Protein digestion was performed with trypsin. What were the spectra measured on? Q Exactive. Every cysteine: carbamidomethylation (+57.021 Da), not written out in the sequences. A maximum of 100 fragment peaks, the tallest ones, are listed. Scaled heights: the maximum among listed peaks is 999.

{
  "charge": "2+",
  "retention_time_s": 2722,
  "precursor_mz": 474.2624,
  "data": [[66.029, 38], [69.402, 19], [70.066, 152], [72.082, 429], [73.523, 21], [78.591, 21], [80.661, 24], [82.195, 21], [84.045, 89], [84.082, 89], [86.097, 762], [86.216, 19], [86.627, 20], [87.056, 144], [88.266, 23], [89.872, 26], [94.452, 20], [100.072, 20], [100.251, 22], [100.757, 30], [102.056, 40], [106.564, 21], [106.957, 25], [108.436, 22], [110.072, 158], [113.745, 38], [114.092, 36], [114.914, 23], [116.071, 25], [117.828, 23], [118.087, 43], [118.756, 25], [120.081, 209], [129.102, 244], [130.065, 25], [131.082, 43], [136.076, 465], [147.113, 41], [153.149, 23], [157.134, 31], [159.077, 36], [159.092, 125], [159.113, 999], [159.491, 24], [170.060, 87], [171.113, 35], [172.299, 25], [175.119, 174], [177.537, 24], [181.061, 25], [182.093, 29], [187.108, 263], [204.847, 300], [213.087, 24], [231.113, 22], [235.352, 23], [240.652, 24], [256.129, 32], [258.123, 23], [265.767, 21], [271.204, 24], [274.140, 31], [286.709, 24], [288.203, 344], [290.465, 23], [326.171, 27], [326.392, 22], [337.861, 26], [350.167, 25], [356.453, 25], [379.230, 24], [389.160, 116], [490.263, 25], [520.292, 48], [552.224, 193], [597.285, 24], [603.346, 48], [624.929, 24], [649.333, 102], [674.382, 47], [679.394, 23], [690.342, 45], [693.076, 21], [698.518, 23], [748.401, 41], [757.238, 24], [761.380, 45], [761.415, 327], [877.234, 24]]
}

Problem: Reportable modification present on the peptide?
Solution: Nope.

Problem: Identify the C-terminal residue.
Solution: Arginine, symbol R.

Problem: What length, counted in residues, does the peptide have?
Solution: Its length is 9 residues.

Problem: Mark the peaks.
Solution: 72.082 [imm. V], 86.097 [imm. L/I], 131.082 [int(SA-CO)], 159.077 [int(SA)], 159.113 [a2], 175.119 [y1], 187.108 [b2], 256.129 [b3-H2O], 274.140 [b3], 288.203 [y2], 490.263 [y4], 603.346 [y5], 674.382 [y6], 761.415 [y7]

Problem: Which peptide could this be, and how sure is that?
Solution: SVSAISDIR 99%

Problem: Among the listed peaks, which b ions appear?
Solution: b2 and b3.

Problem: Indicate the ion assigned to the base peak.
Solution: That peak, m/z 159.113, is a2: the first 2 residues (SV), charge 1+, minus CO.